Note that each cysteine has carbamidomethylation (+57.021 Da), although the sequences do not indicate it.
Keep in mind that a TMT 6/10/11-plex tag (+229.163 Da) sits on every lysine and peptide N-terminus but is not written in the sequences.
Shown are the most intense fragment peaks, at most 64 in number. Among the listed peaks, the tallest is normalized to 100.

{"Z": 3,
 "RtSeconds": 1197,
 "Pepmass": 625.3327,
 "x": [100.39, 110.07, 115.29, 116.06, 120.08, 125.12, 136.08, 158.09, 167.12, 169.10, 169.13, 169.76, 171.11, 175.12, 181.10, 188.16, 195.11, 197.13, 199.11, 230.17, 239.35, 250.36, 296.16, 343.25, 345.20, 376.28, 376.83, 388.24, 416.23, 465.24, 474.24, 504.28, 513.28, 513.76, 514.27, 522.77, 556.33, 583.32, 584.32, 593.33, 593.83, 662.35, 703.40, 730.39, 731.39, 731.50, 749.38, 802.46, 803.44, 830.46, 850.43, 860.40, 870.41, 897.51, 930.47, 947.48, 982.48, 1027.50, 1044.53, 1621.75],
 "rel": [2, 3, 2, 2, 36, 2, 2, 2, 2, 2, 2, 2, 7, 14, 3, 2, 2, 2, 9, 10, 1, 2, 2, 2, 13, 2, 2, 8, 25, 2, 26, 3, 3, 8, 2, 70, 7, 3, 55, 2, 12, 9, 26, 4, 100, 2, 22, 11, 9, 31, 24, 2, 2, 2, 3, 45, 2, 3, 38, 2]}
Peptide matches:
1. DAPAFVPPTSGTSLER - 99%
Modified residues: only the fixed ones; Error: -1.2 ppm; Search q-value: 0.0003; Precursor neutral mass: 1872.976 Da
Interpreted peaks:
* 120.08 = imm F
* 158.09 = y1-NH3
* 167.12 = internal-PP-CO
* 169.10 = internal-AP
* 169.13 = internal-VP-CO
* 171.11 = internal-PT-CO
* 175.12 = y1
* 181.10 = internal-PT-H2O
* 195.11 = internal-PP
* 197.13 = internal-VP
* 199.11 = internal-PT
* 230.17 = whole tag
* 296.16 = internal-PPT
* 345.20 = b1
* 388.24 = a2
* 416.23 = b2
* 465.24 = y9-H2O++
* 474.24 = y9++
* 504.28 = y4
* 513.28 = b3
* 513.76 = y10-H2O++
* 522.77 = y10++
* 556.33 = a4
* 584.32 = b4
* 662.35 = y6
* 703.40 = a5
* 731.39 = b5
* 749.38 = y7
* 802.46 = a6
* 830.46 = b6
* 850.43 = y8
* 947.48 = y9
* 1027.50 = y10-NH3
* 1044.53 = y10

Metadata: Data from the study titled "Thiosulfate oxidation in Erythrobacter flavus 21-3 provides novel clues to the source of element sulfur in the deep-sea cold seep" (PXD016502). Organism(s): Qipengyuania flava. The study asks how the cold-seep bacterium Erythrobacter flavus 21-3, which lacks the Sox complex, oxidises thiosulfate and makes zero-valent sulfur. TMT proteomics compared cells grown in 2216E medium with or without 40 mM thiosulfate, harvested at 18 h and 36 h, in three biological replicates. Candidate genes were then tested with knockout mutants. Experimental condition: strain: 21-3; genome: CP032228; material: cells; genotype: wild type; medium: 2216E marine broth in artificial seawater. Proteolytic enzyme: trypsin. MS/MS on Q Exactive Plus, fragmentation by HCD.